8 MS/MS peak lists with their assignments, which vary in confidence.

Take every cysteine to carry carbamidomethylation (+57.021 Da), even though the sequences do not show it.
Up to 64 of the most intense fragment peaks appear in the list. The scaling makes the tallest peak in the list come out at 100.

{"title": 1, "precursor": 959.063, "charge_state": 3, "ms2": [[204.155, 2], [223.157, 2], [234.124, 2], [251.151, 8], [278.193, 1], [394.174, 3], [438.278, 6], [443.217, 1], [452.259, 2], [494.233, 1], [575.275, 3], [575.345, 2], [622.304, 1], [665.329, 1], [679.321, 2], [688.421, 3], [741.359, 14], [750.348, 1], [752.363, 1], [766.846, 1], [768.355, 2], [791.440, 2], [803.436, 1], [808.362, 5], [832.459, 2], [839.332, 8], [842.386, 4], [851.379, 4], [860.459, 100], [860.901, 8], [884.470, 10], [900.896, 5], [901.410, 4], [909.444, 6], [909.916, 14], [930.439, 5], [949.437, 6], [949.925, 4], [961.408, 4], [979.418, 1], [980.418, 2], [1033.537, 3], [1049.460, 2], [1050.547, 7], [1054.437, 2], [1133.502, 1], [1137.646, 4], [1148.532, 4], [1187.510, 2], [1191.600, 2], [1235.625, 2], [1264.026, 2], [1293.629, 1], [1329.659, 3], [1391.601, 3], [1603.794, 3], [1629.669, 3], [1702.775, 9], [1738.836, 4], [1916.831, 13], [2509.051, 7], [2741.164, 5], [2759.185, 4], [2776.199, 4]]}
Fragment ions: y4 438.28, y5 +H 575.35, y6 +L 688.42, y7 +D 803.44, y9 +ET 1033.54, y11 +GT 1191.60, y14++ +SSS[+79.9663] 766.85, b2 +LH 251.15, b4 +NE 494.23, b6 +NA 679.32, b7 +E 808.36, b9 +MD 1054.44, y24-H3PO4++ 1264.03, a2 223.16
Possible sequences: {"LHNENAEMDSDSSSS[+79.9663]GTETDLHGSLR[+6.0201]": 0.25, "LHNENAEMDSDSS[+79.9663]SSGTETDLHGSLR[+6.0201]": 0.25, "LHNENAEMDSDSSS[+79.9663]SGTETDLHGSLR[+6.0201]": 0.25, "LHNENAEMDS[+79.9663]DSSSSGTETDLHGSLR[+6.0201]": 0.05, "anything else": 0.20}
Positional isomers that this scan does not fully resolve.
Observed mass: 2874.167 Da

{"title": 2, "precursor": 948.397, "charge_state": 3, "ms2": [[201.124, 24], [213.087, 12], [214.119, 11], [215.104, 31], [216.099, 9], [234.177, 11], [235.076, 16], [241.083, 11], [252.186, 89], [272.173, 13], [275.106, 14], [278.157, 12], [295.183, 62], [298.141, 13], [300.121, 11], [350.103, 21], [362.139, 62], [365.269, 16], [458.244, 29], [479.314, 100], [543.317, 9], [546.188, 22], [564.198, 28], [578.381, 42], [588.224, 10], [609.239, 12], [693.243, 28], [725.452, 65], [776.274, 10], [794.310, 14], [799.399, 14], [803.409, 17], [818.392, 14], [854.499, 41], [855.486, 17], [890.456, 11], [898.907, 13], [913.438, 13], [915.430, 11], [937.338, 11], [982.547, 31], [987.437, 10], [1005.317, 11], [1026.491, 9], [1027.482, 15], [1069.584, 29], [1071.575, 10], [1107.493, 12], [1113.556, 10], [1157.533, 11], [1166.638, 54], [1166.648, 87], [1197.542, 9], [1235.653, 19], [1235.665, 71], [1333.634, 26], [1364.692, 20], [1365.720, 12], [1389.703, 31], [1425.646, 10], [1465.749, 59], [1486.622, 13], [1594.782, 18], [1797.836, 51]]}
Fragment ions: y2 +TK[+4.0251] 252.19, y3 +I 365.27, y4 +N 479.31, y5 +V 578.38, y6 +F 725.45, y7 +E 854.50, y8 +Q 982.55, y9 +S 1069.58, y10 +P 1166.64, y11 +S[+79.9663] 1333.63, b2 +DV 215.10, b3 +M[+15.9949] 362.14, b5 +SD 564.20, b6 +E 693.24, y2-H2O 234.18, y11-H3PO4 1235.65, y12-H3PO4 1364.69, y13-H3PO4 1465.75, y14-H3PO4 1594.78, b3-CH4SO 298.14, b5-H2O 546.19, b7-H2O 776.27, internal-VN 214.12, internal-TN 216.10, internal-M[+15.9949]S 235.08, internal-M[+15.9949]SD 350.10
Possible sequences: {"DVM[+15.9949]SDETNNEETES[+79.9663]PSQEFVNITK[+4.0251]": 0.99}
Modified residues: oxidation on M3, phosphorylation on S14 and a SILAC label on K24 | Formula: C112H172[2H]4N29O53PS | Intensity explained: 54% | Source protein: Microtubule-associated protein 1B (MAP1B, P46821) | Taxon: Homo sapiens | Observed mass: 2842.169 Da

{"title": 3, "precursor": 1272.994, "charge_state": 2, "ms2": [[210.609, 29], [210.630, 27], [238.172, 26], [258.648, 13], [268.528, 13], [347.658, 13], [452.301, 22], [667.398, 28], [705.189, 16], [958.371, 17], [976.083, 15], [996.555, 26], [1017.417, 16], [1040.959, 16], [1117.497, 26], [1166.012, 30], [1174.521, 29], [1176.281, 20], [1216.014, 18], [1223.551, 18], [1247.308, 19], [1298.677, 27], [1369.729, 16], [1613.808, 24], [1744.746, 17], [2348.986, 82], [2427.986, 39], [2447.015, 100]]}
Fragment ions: y2 +SK[+4.0251] 238.17, y4 +TI 452.30, y6 +SQ 667.40, y9 +TDL 996.56, y12 +SSQ 1298.68, y13 +A 1369.73, y15 +DE 1613.81, b9 1176.28, b10 +A 1247.31, b6-H3PO4 705.19
Possible sequences: {"DS[+79.9663]HS[+79.9663]SEEDEASSQTDLSQTISK[+4.0251]": 0.30, "DSHS[+79.9663]S[+79.9663]EEDEASSQTDLSQTISK[+4.0251]": 0.30, "DS[+79.9663]HSS[+79.9663]EEDEASSQTDLSQTISK[+4.0251]": 0.30}
Positional isomers that this scan does not fully resolve.
Source protein: Torsin-1A-interacting protein 1 (TOR1AIP1, Q5JTV8) | Taxon: Homo sapiens | Observed mass: 2543.973 Da

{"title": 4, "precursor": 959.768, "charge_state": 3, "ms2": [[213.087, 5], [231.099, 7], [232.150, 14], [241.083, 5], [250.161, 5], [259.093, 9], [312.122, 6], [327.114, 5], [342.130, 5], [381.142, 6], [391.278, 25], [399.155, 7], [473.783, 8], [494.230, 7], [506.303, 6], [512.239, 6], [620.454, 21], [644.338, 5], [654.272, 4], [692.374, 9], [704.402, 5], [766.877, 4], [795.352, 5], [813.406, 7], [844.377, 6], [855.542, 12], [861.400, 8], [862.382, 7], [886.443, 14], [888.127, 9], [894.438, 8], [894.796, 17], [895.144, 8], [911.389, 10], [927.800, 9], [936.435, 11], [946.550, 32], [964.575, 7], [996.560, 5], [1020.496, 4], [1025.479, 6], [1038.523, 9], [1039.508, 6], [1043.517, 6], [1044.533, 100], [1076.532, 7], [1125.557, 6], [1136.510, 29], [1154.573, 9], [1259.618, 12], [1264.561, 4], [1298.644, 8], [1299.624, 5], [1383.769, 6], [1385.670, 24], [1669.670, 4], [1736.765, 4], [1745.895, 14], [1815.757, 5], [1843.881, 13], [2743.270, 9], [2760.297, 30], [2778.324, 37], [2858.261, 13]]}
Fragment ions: y3 +PIR[+6.0201] 391.28, y5 +PK[+4.0251] 620.45, y8 +PCS[+79.9663] 1044.53, y10 +SQ 1259.62, y16 1843.88, b2 +EE 259.09, y8-H3PO4 946.55, y8-H3PO4++ 473.78, y9-H2O 1154.57, y16-H3PO4 1745.90, y18-H3PO4++ 1025.48, b2-H2O 241.08, b3-H2O 312.12, b4-H2O 399.16, b5-H2O 512.24, b17-H2O 1815.76, a2 231.10, internal-S[+79.9663]PK[+4.0251]P 494.23
Possible sequences: {"EEASLLSHS[+79.9663]PGTSNQSQPCS[+79.9663]PK[+4.0251]PIR[+6.0201]": 0.80, "anything else": 0.20}
Observed mass: 2876.282 Da

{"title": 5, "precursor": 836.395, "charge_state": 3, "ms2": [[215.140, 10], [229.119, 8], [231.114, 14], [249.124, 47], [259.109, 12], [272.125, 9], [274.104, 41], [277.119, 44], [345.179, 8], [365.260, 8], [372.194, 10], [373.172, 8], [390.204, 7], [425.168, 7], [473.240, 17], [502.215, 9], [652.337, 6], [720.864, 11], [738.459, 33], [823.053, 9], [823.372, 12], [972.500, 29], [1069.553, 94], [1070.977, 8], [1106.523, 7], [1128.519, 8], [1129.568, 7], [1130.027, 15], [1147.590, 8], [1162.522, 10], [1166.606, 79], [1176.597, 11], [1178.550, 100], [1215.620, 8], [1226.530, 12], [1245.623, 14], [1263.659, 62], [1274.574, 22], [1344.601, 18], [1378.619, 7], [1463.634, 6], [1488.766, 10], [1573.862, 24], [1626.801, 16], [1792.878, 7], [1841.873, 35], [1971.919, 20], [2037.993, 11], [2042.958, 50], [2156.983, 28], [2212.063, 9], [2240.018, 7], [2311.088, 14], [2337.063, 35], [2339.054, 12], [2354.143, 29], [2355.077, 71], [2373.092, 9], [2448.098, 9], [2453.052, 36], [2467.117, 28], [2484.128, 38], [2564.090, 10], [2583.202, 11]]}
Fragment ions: y9 972.50, y10 +P 1069.55, y11 +P 1166.61, y12 +P 1263.66, y12-H2O 1245.62, b11-H2O 1226.53, internal-PTSS 373.17
Possible sequences: {"IPM[+15.9949]TPTSSFVS[+79.9663]PPPPTASPHSNR[+6.0201]": 0.40, "IPM[+15.9949]T[+79.9663]PTSSFVSPPPPTASPHSNR[+6.0201]": 0.15, "anything else": 0.45}
Positional isomers that this scan does not fully resolve.
Observed mass: 2506.163 Da

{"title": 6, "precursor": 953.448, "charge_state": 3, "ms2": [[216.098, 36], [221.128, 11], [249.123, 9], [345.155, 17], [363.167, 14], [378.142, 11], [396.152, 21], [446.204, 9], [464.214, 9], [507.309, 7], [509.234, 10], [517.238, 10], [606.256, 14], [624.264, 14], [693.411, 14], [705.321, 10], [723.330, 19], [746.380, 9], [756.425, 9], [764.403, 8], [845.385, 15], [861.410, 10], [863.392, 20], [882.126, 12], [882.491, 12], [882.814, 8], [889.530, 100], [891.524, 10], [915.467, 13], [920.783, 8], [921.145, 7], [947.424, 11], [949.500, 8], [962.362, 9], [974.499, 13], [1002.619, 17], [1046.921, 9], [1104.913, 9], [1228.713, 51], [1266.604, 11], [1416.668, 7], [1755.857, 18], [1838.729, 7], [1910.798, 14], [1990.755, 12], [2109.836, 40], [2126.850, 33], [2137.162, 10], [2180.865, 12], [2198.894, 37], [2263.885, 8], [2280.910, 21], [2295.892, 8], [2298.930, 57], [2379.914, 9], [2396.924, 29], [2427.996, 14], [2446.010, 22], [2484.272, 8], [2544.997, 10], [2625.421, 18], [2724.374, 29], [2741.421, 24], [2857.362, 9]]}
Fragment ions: y4 507.31, y6 +SV 693.41, y8 +PV 889.53, y9 +L 1002.62, y11 +PE 1228.71, y17++ 949.50, b3 +EEH 396.15, b4 +L 509.23, b5 +D 624.26, b6 +V 723.33, b3-H2O 378.14, b5-H2O 606.26, b6-H2O 705.32, b8-H3PO4 863.39, b16-H2O 1838.73
Possible sequences: {"EEHLDVAS[+79.9663]PDK[+4.0251]ASS[+79.9663]PELPVSVENIK[+4.0251]": 0.65, "EEHLDVAS[+79.9663]PDK[+4.0251]AS[+79.9663]SPELPVSVENIK[+4.0251]": 0.20, "anything else": 0.15}
Positional isomers that this scan does not fully resolve.
Source protein: Lethal(3)malignant brain tumor-like protein 2 (L3MBTL2, Q969R5) | Taxon: Homo sapiens | Observed mass: 2857.322 Da

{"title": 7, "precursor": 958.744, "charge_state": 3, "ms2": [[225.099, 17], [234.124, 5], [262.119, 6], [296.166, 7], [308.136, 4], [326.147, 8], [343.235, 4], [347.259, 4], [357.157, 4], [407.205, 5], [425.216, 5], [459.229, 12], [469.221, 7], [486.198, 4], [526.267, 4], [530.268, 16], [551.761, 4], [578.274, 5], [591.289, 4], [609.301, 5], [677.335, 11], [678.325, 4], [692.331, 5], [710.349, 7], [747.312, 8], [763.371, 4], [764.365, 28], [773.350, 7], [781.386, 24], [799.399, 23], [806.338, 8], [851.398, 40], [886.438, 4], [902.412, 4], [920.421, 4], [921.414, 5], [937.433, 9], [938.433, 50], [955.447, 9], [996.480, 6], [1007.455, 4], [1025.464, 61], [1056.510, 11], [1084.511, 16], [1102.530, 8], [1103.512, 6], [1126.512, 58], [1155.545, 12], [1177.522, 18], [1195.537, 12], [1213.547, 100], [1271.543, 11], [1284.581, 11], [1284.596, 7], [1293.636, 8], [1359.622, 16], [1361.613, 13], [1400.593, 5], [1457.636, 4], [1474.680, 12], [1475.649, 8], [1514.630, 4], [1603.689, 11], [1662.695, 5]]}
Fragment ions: y2 +DR[+6.0201] 296.17, y3 +Y 459.23, y4 +A 530.27, y5 +F 677.34, y6 +S 764.37, y7 +S 851.40, y8 +S 938.43, y9 +S 1025.46, y10 +T 1126.51, y11 +S 1213.55, y13 +NF 1474.68, y14 +E 1603.69, b2 +SH 225.10, b3 +T 326.15, b4 +V 425.22, b5 +T 526.27, b8 +TTA 799.40, b9 +S 886.44, b12 +S[+79.9663]FA 1271.54, b13 +E 1400.59, b14 +N 1514.63, y8-H2O 920.42, y8-NH3 921.41, y9-H2O 1007.46, y11-H2O 1195.54, y13-NH3 1457.64, y16-H2O++ 902.41, b3-H2O 308.14, b4-H2O 407.21, b6-H2O 609.30, b7-H2O 710.35, b8-H2O 781.39, b10-H3PO4 955.45, b11-H3PO4 1102.53, b11-H3PO4++ 551.76, internal-NF-CO 234.12, internal-NF 262.12
Possible sequences: {"SHTVTTTASS[+79.9663]FAENFSTSSSSFAYDR[+6.0201]": 0.85, "SHTVTTTAS[+79.9663]SFAENFSTSSSSFAYDR[+6.0201]": 0.10}
Positional isomers that this scan does not fully resolve.
Modified residues: phosphorylation on S10 and a heavy SILAC label on R26 | Formula: C113[13C]6H175N32O49P | Intensity explained: 74% | Source protein: CKLF-like MARVEL transmembrane domain-containing protein 8 (CMTM8, Q8IZV2) | Taxon: Homo sapiens | Observed mass: 2873.210 Da

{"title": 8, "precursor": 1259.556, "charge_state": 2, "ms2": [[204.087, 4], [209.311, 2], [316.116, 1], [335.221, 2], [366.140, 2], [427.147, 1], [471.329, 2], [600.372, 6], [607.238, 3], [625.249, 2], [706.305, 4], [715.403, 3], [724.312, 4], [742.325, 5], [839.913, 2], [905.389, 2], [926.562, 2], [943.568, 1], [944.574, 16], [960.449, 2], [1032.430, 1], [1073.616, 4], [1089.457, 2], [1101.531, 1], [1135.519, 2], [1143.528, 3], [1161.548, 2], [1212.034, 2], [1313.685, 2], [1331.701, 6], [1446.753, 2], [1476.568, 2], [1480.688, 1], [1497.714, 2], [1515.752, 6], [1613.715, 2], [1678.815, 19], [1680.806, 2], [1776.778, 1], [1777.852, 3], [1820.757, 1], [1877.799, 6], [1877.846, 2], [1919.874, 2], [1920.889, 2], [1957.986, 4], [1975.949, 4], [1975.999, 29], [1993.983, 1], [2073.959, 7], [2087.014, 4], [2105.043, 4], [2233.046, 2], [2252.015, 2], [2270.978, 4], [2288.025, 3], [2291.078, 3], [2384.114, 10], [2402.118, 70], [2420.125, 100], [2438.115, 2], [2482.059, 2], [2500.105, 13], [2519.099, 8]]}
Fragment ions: y4 471.33, y5 +E 600.37, y6 +D 715.40, y8 +PK[+4.0251] 944.57, y9 +E 1073.62, y11 +EE 1331.70, y13 +S[+79.9663]D 1613.72, y14 +Y 1776.78, y17 +PTV 2073.96, b3 +EGE 316.12, b7 742.33, b8 +Y 905.39, y8-H2O 926.56, y11-H2O 1313.69, y13-H3PO4 1515.75, y14-H3PO4 1678.82, y14-H3PO4++ 839.91, y17-H3PO4 1976.00, y18-H3PO4 2105.04, y20-H3PO4 2291.08, b4-H2O 427.15, b6-H2O 625.25, b7-H2O 724.31, b13-H3PO4 1476.57, b16-H3PO4 1820.76
Possible sequences: {"EGEEPTVYS[+79.9663]DEEEPK[+4.0251]DESAR[+6.0201]K[+4.0251]": 0.99}
Modified residues: phosphorylation on S9, a SILAC label on K15, a heavy SILAC label on R20 and a SILAC label on K21 | Formula: C94[13C]6H147[2H]8N26O47P | Intensity explained: 32% | Source protein: Membrane-associated progesterone receptor component 1 (PGRMC1, O00264) | Taxon: Homo sapiens | Observed mass: 2517.097 Da

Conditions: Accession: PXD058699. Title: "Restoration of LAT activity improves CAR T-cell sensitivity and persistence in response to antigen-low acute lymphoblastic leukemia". Origin (species): Homo sapiens. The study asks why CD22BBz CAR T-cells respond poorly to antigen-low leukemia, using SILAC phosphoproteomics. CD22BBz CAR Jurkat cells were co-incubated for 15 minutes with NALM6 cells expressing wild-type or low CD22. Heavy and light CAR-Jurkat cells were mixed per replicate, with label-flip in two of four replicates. Protein digestion was performed with trypsin. Measurements were performed with Q Exactive HF-X as the instrument. Note that fragments of known charge are reported as if singly charged.